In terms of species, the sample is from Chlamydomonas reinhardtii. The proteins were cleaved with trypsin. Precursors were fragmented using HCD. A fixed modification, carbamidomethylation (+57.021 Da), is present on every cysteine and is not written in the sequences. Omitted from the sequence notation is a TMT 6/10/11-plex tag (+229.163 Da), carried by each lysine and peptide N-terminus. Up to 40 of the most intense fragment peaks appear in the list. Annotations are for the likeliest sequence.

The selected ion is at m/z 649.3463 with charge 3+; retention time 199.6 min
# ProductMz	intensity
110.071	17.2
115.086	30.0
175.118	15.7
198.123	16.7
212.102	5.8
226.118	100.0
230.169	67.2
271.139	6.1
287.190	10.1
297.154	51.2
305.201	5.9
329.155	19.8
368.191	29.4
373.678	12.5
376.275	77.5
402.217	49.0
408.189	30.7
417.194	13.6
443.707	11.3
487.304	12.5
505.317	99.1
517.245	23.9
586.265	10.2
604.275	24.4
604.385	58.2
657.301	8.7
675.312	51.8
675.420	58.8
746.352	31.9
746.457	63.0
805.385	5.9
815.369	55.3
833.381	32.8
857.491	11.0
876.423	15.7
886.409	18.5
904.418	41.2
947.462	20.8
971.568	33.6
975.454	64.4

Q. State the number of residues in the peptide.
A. The peptide is 16 residues long.

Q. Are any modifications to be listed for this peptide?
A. Yes, the peptide bears deamidation on N2.

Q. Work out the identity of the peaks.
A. y1 +K at 376.275 | y2 +E at 505.317 | y3 +V at 604.385 | y4 +A at 675.420 | y5 +A at 746.457 | y7 +PQ at 971.568 | b1 +G at 287.190 | b2 +N(deam) at 402.217 | b3 +D at 517.245 | b4 +S at 604.275 | b5 +A at 675.312 | b6 +A at 746.352 | b7 +S at 833.381 | b8 +A at 904.418 | b9 +A at 975.454 | y2-H2O at 487.304 | y6-NH3 at 857.491 | b4-H2O at 586.265 | b5-H2O at 657.301 | b7-H2O at 815.369 | b8-H2O at 886.409 | a7 at 805.385 | a8 at 876.423 | a9 at 947.462 | int PQ-CO at 198.123 | int PQ at 226.118 | int QAA at 271.139 | int APQ at 297.154 | int AAPQ at 368.191 | tag ion at 230.169

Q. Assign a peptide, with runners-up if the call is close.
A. GN(deam)DSAASAAPQAAVEK (high)

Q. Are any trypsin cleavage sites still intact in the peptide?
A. Zero missed sites.

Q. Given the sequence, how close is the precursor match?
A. The error is +0.6 ppm, given a calculated m/z of 649.3459.

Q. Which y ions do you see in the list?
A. y1, y2, y3, y4, y5 and y7.

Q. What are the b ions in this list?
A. b1, b2, b3, b4, b5, b6, b7, b8 and b9.